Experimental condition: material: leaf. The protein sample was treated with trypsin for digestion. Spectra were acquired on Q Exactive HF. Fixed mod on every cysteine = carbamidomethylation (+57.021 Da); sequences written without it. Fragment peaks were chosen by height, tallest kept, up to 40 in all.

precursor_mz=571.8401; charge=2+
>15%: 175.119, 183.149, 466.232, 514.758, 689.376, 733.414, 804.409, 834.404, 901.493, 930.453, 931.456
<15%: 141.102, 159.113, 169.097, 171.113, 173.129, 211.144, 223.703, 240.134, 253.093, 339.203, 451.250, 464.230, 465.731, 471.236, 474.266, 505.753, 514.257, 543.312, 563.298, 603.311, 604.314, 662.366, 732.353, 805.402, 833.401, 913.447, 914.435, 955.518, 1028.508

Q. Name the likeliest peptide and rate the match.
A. IKPAAVVMGTR 99%

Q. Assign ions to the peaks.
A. y1 175.119, y4 464.230, y5 563.298, y6 662.366, y9 901.493, y9(2+) 451.250, int. PAA 240.134, int. PAAV 339.203
Apparently also in the isolation window: IPPTEEIADR (2+), giving b2 211.144, y4 474.266, y5 603.311, y6 732.353, y7 833.401, y8 930.453